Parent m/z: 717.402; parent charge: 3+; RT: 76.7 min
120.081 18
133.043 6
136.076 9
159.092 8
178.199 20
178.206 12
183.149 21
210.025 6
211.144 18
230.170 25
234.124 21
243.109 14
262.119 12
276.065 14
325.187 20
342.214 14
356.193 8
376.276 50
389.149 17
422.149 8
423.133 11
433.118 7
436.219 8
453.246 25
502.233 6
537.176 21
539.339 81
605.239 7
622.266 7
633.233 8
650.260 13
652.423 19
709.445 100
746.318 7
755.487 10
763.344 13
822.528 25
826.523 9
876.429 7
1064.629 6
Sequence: NFC[Carbamidomethyl]DILIPLNQLGIYK[TMT6plex] (confidence 99%)
Modified residues: carbamidomethylation on C3 and a TMT 6/10/11-plex tag on K16
Molecular formula: C97[13C]4H161N22[15N]O26S
Calculated monoisotopic mass: 2149.1808 Da
Intensity explained: 86%
Backbone bonds with an ion: 12 of 15
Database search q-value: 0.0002
Protein: Peroxisomal membrane protein 11A (Pex11a, Q9Z211)
Residues: 200-215
Precursor neutral mass: 2149.184 Da
Peak assignments:
120.081 18 immonium F
133.043 6 immonium C(cam)
136.076 9 immonium Y
159.092 8 unknown
178.199 20 unknown
178.206 12 unknown
183.149 21 internal-IP-CO
210.025 6 unknown
211.144 18 internal-IP
230.170 25 intact tag
234.124 21 a2
243.109 14 internal-NQ
262.119 12 b2
276.065 14 internal-C[Carbamidomethyl]D
325.187 20 internal-PLN
342.214 14 unknown
356.193 8 internal-LNQ
376.276 50 y1
389.149 17 internal-C[Carbamidomethyl]DI
422.149 8 b3
423.133 11 internal-FC[Carbamidomethyl]D
433.118 7 unknown
436.219 8 unknown
453.246 25 internal-PLNQ
502.233 6 internal-C[Carbamidomethyl]DIL
537.176 21 b4
539.339 81 y2
605.239 7 unknown
622.266 7 a5
633.233 8 b5-NH3
650.260 13 b5
652.423 19 y3
709.445 100 y4
746.318 7 b6-NH3
755.487 10 unknown
763.344 13 b6
822.528 25 y5
826.523 9 unknown
876.429 7 b7
1064.629 6 y7

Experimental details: The biological source of the sample is Mus musculus. Conditions of this sample: run type: fraction series; material: liver; genotype: Hlcs floxed; time: 24 h fasted; tmt mix: eGFP-injected control and iCre-injected Hlcs liver knockout; fraction: 11. The peptides result from digestion with trypsin. Tandem mass spectra were obtained on Orbitrap Fusion Lumos by means of HCD fragmentation.